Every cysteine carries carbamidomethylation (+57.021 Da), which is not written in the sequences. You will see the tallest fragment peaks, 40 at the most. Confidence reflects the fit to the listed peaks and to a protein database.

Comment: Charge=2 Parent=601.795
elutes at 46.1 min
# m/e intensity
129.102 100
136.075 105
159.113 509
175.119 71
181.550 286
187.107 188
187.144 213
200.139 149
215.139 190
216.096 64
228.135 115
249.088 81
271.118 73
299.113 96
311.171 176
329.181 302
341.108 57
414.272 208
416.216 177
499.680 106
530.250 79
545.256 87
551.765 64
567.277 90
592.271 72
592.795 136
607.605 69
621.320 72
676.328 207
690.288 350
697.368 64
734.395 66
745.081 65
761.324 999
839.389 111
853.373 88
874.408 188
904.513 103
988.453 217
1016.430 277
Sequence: LTNIACNPGDK
Probability correct: 99%
Could also be: nothing close
Modified residues: only the fixed ones
Elemental formula: C49H83N15O18S
Matched intensity: 52%
Bond coverage: 6 of 10
Measured neutral mass: 1201.575 Da
Residues whose order the peaks leave open: C6-N7, P8-K11
Peak annotations: y4 (416.22); y6 +CN (690.29); y7 +A (761.32); y8 +I (874.41); y9 +N (988.45); y10 2+ +T (545.26); b2 +LT (215.14); b3 +N (329.18); y1-H2O (129.10); b3-H2O (311.17); a2 (187.14); precursor-H2O 2+ (592.80); internal NI-CO (200.14); internal TN (216.10); internal NI (228.14)

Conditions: Derived from Mus musculus. Sample details: strain: immortalized bone-marrow-derived macrophages (iBMDM); material: cells; genotype: wild type; treatment: Pam3CSK4 priming then transfected Kdo2-lipid A (double stimulation); time: 6 h priming then 24 h transfection. Cleaved with trypsin. The measurements used LTQ Orbitrap Elite as the mass spectrometer and HCD for fragmentation.